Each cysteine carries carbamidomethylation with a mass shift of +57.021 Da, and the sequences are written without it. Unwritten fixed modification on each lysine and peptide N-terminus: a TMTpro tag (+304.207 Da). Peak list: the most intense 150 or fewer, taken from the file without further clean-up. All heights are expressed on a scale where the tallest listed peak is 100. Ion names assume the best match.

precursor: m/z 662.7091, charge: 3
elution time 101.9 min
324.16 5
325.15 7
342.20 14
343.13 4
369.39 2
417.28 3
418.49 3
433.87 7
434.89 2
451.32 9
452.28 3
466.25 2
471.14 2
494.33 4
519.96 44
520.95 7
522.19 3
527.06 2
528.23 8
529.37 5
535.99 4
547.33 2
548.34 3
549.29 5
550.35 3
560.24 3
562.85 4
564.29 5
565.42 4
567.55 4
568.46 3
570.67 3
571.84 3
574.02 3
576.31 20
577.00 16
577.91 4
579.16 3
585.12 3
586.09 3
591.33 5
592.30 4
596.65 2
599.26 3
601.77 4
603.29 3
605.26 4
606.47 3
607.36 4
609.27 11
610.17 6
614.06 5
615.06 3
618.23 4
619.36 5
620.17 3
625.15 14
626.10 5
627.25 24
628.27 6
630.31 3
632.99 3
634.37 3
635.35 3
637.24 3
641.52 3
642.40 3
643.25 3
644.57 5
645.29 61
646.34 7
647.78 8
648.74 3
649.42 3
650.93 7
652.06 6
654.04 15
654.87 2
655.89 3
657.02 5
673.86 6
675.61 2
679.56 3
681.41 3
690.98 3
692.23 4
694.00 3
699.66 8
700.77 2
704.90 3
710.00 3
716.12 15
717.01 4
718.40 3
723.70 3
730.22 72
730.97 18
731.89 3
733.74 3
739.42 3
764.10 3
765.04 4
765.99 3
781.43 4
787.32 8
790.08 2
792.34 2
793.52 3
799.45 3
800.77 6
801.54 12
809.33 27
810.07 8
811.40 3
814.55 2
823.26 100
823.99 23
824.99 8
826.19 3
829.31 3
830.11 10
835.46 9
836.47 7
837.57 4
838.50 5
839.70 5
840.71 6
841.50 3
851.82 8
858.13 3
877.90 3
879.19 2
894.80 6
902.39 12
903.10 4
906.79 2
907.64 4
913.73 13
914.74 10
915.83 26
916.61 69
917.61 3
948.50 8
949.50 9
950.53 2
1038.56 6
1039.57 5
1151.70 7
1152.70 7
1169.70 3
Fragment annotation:
342.20  y2
519.96  b4(2+)
528.23  y3
576.31  b5(2+)
625.15  b6(2+) or y10(2+)
730.22  b8(2+)
823.26  b9(2+)
835.46  y6
915.83  b10(2+)
948.50  y7
1038.56  b4
1039.57  b4+i
1151.70  b5
Candidate: KEGDLPPLWWH 0.99
Modified residues: only the fixed ones
Precursor error: +1.7 ppm
Explained intensity: 29%
Source protein: NADH dehydrogenase [ubiquinone] 1 beta subcomplex subunit 9 (Ndufb9, B5DER0)
Position in protein: 159-169
Termini: one end was not made by the enzyme
Order taken from the database: K1-D4, P6-L8

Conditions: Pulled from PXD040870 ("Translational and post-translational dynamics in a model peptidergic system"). This one is from Rattus norvegicus. Tissue lysed, trypsin digested, TMTpro 16-plex labelled and pooled; high pH reversed-phase fractionation (20 fractions) or TiO2/FeNTA phosphopeptide enrichment; nano-LC Orbitrap Fusion Lumos, SPS-MS3. Sample conditions: strain: Sprague Dawley; material: supraoptic nucleus (neuronal cell bodies); group: treatments mixed within TMT plex: control and 48 h water deprivation; fraction: 13. The sample was digested using trypsin. The mass spectrometer used was Orbitrap Fusion Lumos, with CID as the fragmentation method. Fragment m/z values are accurate only to about 0.5.